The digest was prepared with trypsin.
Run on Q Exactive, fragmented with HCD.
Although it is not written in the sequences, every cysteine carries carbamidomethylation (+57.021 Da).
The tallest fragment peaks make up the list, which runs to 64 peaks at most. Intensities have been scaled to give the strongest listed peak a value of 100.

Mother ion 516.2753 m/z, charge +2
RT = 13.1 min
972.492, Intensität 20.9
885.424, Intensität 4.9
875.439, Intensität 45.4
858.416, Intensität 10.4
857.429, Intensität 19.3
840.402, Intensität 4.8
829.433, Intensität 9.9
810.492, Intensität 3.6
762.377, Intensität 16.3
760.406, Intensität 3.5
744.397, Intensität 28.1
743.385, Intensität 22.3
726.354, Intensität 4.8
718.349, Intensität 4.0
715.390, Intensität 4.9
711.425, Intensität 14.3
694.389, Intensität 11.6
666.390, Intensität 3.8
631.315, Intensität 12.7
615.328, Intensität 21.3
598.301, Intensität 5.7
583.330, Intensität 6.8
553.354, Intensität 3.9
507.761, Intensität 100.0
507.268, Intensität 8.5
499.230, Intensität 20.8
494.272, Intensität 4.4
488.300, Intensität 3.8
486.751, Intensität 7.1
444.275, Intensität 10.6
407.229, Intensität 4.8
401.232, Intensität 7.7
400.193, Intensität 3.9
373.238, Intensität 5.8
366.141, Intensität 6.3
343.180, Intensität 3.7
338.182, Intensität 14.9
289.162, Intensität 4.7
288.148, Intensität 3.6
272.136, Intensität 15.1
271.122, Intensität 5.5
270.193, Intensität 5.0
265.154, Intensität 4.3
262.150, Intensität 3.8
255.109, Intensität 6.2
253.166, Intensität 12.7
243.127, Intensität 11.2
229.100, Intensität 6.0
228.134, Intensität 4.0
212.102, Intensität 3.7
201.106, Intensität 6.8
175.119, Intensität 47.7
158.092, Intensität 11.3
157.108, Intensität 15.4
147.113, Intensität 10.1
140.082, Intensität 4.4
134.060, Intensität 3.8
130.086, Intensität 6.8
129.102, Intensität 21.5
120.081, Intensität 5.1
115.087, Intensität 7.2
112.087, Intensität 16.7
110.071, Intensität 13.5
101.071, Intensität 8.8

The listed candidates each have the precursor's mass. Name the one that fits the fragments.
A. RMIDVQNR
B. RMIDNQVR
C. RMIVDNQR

A fits best. How many b and y ions match? 10 for A, 7 for B and 8 for C.

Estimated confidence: 99%
What each peak is: imm Q = 101.071, imm R-NH3 = 112.087, y1-H2O = 157.108, y1-NH3 = 158.092, y1 = 175.119, int VQ = 228.134, b2-NH3 = 271.122, y2-NH3 = 272.136, b2 = 288.148, y2 = 289.162, a3 = 373.238, y3-NH3 = 400.193, b3 = 401.232, b4-NH3 = 499.230, precursor-H2O++ = 507.268, precursor-NH3++ = 507.761, b5-NH3 = 598.301, b5 = 615.328, y5 = 631.315, a6 = 715.390, b6-NH3 = 726.354, b6 = 743.385, y6 = 744.397, a7 = 829.433, b7-NH3 = 840.402, b7 = 857.429, y7-NH3 = 858.416, y7 = 875.439